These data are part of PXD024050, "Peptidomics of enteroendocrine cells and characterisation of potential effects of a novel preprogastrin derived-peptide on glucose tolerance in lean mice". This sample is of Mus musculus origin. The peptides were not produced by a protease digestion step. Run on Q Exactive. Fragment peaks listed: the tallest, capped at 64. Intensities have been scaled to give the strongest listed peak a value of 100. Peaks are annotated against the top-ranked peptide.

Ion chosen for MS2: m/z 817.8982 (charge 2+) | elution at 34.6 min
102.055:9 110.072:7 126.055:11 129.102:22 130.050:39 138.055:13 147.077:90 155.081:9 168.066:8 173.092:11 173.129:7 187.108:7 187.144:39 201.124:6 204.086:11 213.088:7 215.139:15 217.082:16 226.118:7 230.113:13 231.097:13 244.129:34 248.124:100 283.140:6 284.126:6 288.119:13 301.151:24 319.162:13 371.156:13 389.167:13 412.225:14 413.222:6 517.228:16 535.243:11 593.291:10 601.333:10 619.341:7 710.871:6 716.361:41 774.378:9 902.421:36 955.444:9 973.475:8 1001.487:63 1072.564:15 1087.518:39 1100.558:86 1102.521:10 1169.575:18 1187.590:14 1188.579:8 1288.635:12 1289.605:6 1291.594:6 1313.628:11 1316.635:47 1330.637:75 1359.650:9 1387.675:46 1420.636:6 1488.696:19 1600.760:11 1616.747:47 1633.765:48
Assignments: [(147.077, "y1"), (248.124, "y2"), (319.162, "y3"), (535.243, "y5"), (1291.594, "y12"), (1420.636, "y13"), (215.139, "b2"), (601.333, "b5"), (716.361, "b6"), (902.421, "b8"), (1001.487, "b9"), (1100.558, "b10"), (1187.590, "b11"), (1316.635, "b12"), (1387.675, "b13"), (130.050, "y1-NH3"), (230.113, "y2-H2O"), (231.097, "y2-NH3"), (301.151, "y3-H2O"), (517.228, "y5-H2O"), (1169.575, "b11-H2O"), (187.144, "a2"), (1072.564, "a10"), (1288.635, "a12"), (155.081, "int AT-H2O"), (173.092, "int AT"), (187.108, "int VS"), (217.082, "int SE"), (288.119, "int SEA"), (389.167, "int SEAT"), (102.055, "E immonium")]
Peptide call: TIETRDGEVVSEATQ - 99%
Mods: none
Formula: C66H111N19O29
Precursor error: +1.4 ppm
Intensity explained: 62%
Bonds covered: 11 of 14
Source protein: Desmin (Des, P31001)
Position in protein: 449-463
Taxon: Mus musculus
Precursor neutral mass: 1633.782 Da